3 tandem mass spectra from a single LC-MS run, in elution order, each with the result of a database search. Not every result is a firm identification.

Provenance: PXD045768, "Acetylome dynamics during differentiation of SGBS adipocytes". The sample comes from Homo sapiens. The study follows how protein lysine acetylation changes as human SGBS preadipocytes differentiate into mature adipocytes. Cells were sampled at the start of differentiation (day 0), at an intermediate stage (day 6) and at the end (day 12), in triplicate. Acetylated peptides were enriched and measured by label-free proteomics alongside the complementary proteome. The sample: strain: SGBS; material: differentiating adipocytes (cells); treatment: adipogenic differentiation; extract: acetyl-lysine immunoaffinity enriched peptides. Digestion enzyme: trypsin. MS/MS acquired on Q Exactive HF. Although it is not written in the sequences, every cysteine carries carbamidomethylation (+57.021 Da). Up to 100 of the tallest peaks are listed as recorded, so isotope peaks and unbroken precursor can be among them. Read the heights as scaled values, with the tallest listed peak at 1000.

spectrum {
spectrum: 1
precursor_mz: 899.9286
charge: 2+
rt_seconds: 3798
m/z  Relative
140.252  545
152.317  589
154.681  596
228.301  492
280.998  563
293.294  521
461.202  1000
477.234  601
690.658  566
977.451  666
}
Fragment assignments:
477.23 → y5
977.45 → y9
461.20 → b4
Likeliest peptide: SPFEVYVDK[Acetyl]SQGDASK (prob. 0.60)

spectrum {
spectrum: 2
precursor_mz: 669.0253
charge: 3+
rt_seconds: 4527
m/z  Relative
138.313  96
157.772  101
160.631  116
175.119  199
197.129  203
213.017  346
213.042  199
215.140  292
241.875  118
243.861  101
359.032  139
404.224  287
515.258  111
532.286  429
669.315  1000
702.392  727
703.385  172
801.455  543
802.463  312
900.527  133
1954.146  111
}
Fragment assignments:
175.12 → y1 +R
404.22 → y3 +TQ
532.29 → y4 +Q
702.39 → y5 +K[Acetyl]
801.46 → y6 +V
900.53 → y7 +V
515.26 → y4-NH3
215.14 → a2
802.46 → y6 M+1
Likeliest peptide: EILDKFTEEVVK[Acetyl]QTQR (prob. 0.90)

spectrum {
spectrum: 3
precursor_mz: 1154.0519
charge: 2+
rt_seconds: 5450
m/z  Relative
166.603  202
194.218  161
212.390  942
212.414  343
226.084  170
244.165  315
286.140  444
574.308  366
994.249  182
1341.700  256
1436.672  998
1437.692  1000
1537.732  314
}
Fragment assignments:
244.17 → y2 +PK
574.31 → y4 +CK[Acetyl]
1436.67 → y11
1537.73 → y12 +T
286.14 → b3 +DGL
Likeliest peptide: DGLLENQTPEFFQDVCK[Acetyl]PK (prob. 0.90)